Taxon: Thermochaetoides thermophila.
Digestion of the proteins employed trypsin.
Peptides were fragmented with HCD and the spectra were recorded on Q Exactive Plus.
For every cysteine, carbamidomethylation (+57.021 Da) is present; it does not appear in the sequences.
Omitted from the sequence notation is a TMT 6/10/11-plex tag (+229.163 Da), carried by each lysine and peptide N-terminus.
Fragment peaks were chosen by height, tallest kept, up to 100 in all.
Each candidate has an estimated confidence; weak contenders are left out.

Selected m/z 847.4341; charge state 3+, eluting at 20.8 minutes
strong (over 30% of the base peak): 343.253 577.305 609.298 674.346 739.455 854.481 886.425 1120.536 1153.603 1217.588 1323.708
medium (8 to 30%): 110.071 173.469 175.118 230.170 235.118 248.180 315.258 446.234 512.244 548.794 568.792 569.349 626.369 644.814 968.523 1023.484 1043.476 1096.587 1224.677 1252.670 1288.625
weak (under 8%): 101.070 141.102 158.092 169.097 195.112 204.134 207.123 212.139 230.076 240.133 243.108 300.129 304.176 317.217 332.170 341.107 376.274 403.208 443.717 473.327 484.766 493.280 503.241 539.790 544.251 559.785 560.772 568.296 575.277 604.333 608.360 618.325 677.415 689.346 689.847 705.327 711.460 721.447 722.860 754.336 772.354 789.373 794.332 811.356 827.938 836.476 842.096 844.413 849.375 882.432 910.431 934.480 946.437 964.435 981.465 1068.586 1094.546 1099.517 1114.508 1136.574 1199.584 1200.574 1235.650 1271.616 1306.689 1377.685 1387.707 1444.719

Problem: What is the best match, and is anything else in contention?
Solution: LPEGLDNQGVAPPHPDVEGVDR
Confidence: high
Next best: n/a

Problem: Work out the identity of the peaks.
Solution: 175.118 -> y1; 195.112 -> y3^2; 446.234 -> y4; 575.277 -> y5; 674.346 -> y6; 789.373 -> y7; 886.425 -> y8; 443.717 -> y8^2; 1023.484 -> y9; 512.244 -> y9^2; 1120.536 -> y10; 560.772 -> y10^2; 1217.588 -> y11; 609.298 -> y11^2; 1288.625 -> y12; 644.814 -> y12^2; 1444.719 -> y14; 722.860 -> y14^2; 1099.517 -> y21^2; 343.253 -> b1; 569.349 -> b3; 626.369 -> b4; 739.455 -> b5; 854.481 -> b6; 968.523 -> b7; 1096.587 -> b8; 1153.603 -> b9; 1252.670 -> b10; 1323.708 -> b11; 827.938 -> b14^2; 158.092 -> y1-17; 503.241 -> y9-18^2; 1199.584 -> y11-18; 608.360 -> b4-18; 721.447 -> b5-18; 836.476 -> b6-18; 1136.574 -> b9-17; 1235.650 -> b10-17; 1306.689 -> b11-17; 315.258 -> a1; 711.460 -> a5; 1068.586 -> a8; 1224.677 -> a10; 141.102 -> int. AP-28; 169.097 -> int. AP; 207.123 -> int. PH-28; 230.076 -> int. DN; 235.118 -> int. PH; 243.108 -> int. NQ; 300.129 -> int. NQG; 332.170 -> int. PPH; 403.208 -> int. APPH; 544.251 -> int. PPHPD; 101.070 -> imm. Q; 110.071 -> imm. H; 230.170 -> cleaved tag